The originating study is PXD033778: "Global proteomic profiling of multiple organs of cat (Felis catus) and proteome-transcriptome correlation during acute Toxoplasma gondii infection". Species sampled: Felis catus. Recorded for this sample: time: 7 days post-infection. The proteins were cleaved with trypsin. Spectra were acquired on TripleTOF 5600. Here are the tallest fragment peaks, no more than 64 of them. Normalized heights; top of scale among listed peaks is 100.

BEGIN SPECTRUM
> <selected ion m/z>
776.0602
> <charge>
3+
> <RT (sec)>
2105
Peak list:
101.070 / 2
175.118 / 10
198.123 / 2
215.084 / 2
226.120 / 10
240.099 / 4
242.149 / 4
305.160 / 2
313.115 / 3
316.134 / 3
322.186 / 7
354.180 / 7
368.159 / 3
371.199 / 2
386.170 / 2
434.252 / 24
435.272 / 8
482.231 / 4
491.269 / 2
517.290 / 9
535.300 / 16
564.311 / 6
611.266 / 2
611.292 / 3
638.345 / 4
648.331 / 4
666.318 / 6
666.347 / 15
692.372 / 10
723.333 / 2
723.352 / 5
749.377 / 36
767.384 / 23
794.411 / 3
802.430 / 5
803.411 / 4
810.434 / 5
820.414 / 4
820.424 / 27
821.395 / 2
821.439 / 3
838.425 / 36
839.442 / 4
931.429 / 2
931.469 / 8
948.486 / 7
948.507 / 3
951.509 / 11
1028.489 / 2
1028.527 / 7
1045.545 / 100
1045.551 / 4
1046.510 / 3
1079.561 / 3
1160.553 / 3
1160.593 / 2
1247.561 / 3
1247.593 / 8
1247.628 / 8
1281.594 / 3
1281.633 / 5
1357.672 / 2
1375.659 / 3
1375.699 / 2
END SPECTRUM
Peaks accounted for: Imm-Q = 101.070; y1 = 175.118; int(PQ-CO) = 198.123; int(PQ) = 226.120; int(LQ) = 242.149; y2-NH3 = 305.160; y2 = 322.186; b1 = 434.252; y3 = 435.272; int(PQQQ) = 482.231; b2-H2O = 517.290; b2 = 535.300; y4 = 564.311; a3 = 638.345; b3-H2O = 648.331; b3 = 666.347; y5 = 692.372; b4-H2O = 749.377; b4 = 767.384; y6-H2O = 802.430; y6-NH3 = 803.411; a5 = 810.434; b5-H2O = 820.414; y6 = 820.424; b5 = 838.425; y7-NH3 = 931.469; y7 = 948.486; b6 = 951.509; y8-NH3 = 1028.527; y8 = 1045.545; b7 = 1079.561; y9 = 1160.553; y10 = 1247.593; b9 = 1281.633; y11 = 1375.659
Suggested sequence: (itraq8)-ETMTALQSDPQQQELFR
ID confidence: very strong, 99%
Molecular formula: C92[13C]7H160N27[15N]O34S
Bond coverage: 16 of 16
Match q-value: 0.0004
Protein: Very long-chain specific acyl-CoA dehydrogenase, mitochondrial (ACADVL, A0ABI7XNW4)
Position in protein: 644-660
Organism: Felis catus
Precursor neutral mass: 2325.159 Da
Residues whose order the peaks leave open: none